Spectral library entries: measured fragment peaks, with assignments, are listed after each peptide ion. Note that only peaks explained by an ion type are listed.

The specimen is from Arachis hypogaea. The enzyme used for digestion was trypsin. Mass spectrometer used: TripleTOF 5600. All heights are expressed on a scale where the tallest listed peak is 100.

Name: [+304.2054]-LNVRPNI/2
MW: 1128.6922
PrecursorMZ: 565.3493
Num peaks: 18
112.087 3 imm R-NH3
228.133 5 y2-H2O
246.147 6 y2
305.211 7 tag ion
326.172 3 y3-NH3
343.194 11 y3
370.218 3 internal-NVR
390.305 3 a1
418.291 14 b1
482.263 3 y4-NH3
532.338 20 b2
598.365 7 y5
631.402 6 b3
695.370 5 y6-NH3
712.409 28 y6
770.479 9 b4-NH3
787.503 5 b4
1129.688 100 parent
Estimated probability: 95%

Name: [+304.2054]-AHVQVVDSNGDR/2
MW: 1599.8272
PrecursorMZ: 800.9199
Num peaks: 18
110.072 2 imm H
175.119 2 y1
376.246 8 b1
513.315 4 b2
548.244 9 y5
612.380 3 b3
663.275 1 y6
740.436 1 b4
762.339 2 y7
791.922 2 parent-H2O++
792.398 1 parent-NH3++
839.500 2 b5
861.396 2 y8
989.475 2 y9
1053.605 3 b7
1088.550 3 y10
1225.584 5 y11
1600.833 100 parent
Estimated probability: 99%

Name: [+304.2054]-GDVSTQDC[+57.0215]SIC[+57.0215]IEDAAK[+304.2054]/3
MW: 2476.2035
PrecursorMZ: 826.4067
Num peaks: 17
362.238 31 b1
451.315 82 y1
477.255 100 b2
522.349 57 y2
593.381 31 y3
645.343 29 b4-H2O
663.367 49 b4
708.409 35 y4
746.395 44 b5-H2O
764.407 49 b5
837.474 41 y5
892.463 35 b6
1007.497 59 b7
1110.595 22 y7
1167.531 19 b8
1236.547 41 b9-H2O
1367.627 15 b10
Estimated probability: 99%